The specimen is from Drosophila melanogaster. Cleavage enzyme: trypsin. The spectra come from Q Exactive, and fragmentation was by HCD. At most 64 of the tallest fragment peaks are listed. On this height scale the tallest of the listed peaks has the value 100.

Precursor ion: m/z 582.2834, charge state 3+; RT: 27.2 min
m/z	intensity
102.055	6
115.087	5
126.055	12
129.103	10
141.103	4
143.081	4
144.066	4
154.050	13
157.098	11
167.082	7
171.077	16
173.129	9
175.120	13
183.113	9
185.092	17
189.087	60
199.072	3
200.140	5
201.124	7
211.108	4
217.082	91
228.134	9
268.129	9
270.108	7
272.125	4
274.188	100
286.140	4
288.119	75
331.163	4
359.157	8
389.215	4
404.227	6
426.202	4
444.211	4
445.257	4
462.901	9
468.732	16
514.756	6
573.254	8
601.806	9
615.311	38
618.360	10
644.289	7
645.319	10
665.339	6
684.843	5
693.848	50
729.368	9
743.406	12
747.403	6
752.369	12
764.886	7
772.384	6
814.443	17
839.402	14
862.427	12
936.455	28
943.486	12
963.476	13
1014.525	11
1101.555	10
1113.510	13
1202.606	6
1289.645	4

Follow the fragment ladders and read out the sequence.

The uncharged mass of the precursor at m/z 582.2834 (3+) is 1743.828 Da.

We read the y series from the C-terminus, starting from water plus a proton (19.018):
y1 175.120: +156.102 = R
y2 274.188: +99.068 = V
y3 389.215: +115.027 = D
y5 615.311: +226.096 = tentatively E + P, order unknown
y6 743.406: +128.095 = K
y7 814.443: +71.037 = A
y8 943.486: +129.043 = E
y9 1014.525: +71.039 = A
y10 1101.555: +87.030 = S
y11 1202.606: +101.051 = T
y12 1289.645: +87.039 = S
From: last y ion; to: whole peptide (MH+); difference: 455.19 = a gap, left open

b series, reading in from the N-terminus, initial value a proton (1.007):
b2 217.082: +216.075 = tentatively C + L/I, or D + T, or E + S, order unknown
b3 288.119: +71.037 = A
b4 359.157: +71.038 = A
b 644.289: +285.132 = tentatively E + R, or V + W, order unknown

From b 359.157, y 1289.645 and the neutral mass: 97.04 = P

These singly charged ions give only part of the sequence: (216.075 Da)AAPSTSAEAK(226.096 Da)DVR.

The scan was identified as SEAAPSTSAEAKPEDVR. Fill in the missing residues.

The gap of 216.075 is SE, calculated 216.075.
The gap of 226.096 is PE, calculated 226.095.
Its calculated mass is 1743.828 Da, and the precursor gives 1743.828.

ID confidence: very strong, 99%
Annotated peaks: 102.055 [immonium E]; 115.087 [internal-AA-CO]; 143.081 [internal-AA]; 157.098 [internal-PS-CO]; 167.082 [internal-PS-H2O]; 175.120 [y1]; 185.092 [internal-PS]; 189.087 [a2]; 199.072 [b2-H2O]; 200.140 [internal-AK]; 217.082 [b2]; 268.129 [internal-PST-H2O]; 270.108 [b3-H2O]; 272.125 [internal-EAA]; 274.188 [y2]; 286.140 [internal-PST]; 288.119 [b3]; 331.163 [a4]; 359.157 [b4]; 389.215 [y3]; 444.211 [internal-PSTSA]; 573.254 [internal-PSTSAE]; 601.806 [y11++]; 615.311 [y5]; 644.289 [b7]; 645.319 [y12++]; 684.843 [y13-H2O++]; 693.848 [y13++]; 729.368 [y14++]; 743.406 [y6]; 764.886 [y15++]; 814.443 [y7]; 943.486 [y8]; 1014.525 [y9]; 1101.555 [y10]; 1113.510 [b12-NH3]; 1202.606 [y11]; 1289.645 [y12]